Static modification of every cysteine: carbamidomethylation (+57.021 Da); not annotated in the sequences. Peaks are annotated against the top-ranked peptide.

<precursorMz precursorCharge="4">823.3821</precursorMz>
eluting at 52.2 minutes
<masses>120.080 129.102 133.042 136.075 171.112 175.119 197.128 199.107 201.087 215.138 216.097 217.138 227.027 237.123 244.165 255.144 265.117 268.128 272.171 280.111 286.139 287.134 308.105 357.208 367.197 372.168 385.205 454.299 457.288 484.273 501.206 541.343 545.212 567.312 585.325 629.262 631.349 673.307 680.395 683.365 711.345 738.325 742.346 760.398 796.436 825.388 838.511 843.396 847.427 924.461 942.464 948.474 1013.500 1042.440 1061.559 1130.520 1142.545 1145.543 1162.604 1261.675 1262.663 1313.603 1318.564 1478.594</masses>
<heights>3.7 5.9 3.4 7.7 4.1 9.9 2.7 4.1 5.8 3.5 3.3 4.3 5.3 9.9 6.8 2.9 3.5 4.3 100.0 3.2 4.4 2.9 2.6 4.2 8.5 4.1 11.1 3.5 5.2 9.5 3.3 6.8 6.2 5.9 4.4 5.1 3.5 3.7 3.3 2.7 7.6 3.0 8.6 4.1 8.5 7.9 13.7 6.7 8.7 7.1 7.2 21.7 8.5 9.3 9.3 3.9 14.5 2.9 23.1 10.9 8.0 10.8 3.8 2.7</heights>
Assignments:
120.080: F immonium
133.042: C(cam) immonium
136.075: Y immonium
171.112: internal VA
175.119: y1
197.128: internal LT-H2O
201.087: internal AE
215.138: internal LT
216.097: internal TN
255.144: y2-NH3
272.171: y2
280.111: internal CF-CO
287.134: internal TNA
308.105: internal CF
372.168: b3
501.206: b4
629.262: b5
742.346: b6
825.388: b7-H2O
843.396: b7
924.461: b8-H2O
942.464: b8
1013.500: b9
1130.520: b20 2+
1142.545: b10
1313.603: y11
Putative peptide: AYHEQLTVAEITNACFEPANQM[+15.9949]VKCD[-18.0106]PR
Posterior probability: 30%
Precursor neutral mass: 3289.499 Da

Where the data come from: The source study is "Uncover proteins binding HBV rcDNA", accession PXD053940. Species sampled: Homo sapiens. Enzyme used for proteolysis: trypsin. Peptides were fragmented with HCD and the spectra were recorded on Orbitrap Exploris 480.